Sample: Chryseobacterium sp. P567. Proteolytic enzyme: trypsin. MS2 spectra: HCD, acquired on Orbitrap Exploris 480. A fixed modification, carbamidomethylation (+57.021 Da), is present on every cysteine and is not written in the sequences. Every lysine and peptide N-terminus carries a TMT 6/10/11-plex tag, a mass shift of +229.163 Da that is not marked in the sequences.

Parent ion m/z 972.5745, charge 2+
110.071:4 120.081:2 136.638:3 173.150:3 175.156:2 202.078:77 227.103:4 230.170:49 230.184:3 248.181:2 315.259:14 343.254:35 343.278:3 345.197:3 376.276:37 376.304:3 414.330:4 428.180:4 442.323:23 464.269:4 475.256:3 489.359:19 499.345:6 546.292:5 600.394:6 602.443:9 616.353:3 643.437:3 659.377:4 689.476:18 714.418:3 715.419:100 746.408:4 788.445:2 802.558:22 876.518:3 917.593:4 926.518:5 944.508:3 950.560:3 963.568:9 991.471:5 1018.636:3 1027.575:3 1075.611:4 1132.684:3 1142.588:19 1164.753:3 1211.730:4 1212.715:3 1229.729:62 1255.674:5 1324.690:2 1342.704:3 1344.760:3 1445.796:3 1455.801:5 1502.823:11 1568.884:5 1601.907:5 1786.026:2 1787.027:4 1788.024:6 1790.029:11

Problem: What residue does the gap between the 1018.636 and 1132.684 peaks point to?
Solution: The two peaks differ by 114.048; this matches asparagine (N), residue mass 114.043.

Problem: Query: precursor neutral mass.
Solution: 1943.134 Da; that is (m/z − 1.00728) times 2.

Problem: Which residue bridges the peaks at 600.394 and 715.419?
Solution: The observed gap, 115.025, agrees with the residue mass of aspartate (D), 115.027.

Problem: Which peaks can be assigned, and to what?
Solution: 230.170 is cleaved tag, 315.259 is a1, 343.254 is b1, 376.276 is y1, 414.330 is a2, 428.180 is int. TDPN, 442.323 is b2, 489.359 is y2, 499.345 is b3, 600.394 is b4, 602.443 is y3, 689.476 is y4, 715.419 is b5, 802.558 is y5, 917.593 is y6, 926.518 is b7, 963.568 is precursor-H2O(2+), 1018.636 is y7, 1132.684 is y8, 1142.588 is b9, 1211.730 is y9-H2O, 1212.715 is y9-NH3, 1229.729 is y9, 1255.674 is b10, 1324.690 is b11-H2O, 1342.704 is b11, 1344.760 is y10, 1445.796 is y11, 1455.801 is b12, 1502.823 is y12, 1568.884 is b13, 1601.907 is y13

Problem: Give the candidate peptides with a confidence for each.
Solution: LVGTDPNTDISLLK [almost certain, 99%]

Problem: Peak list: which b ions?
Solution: b1, b2, b3, b4, b5, b7, b9, b10, b11, b12 and b13.

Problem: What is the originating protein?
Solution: PDZ domain-containing protein (EG352_17010, A0AAD0YXV7, Chryseobacterium indologenes), residues 162 to 175; number of other genes with the same peptide: 5.

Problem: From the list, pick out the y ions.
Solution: y1, y2, y3, y4, y5, y6, y7, y8, y9, y10, y11, y12 and y13.

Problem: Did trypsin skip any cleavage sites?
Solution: There are none.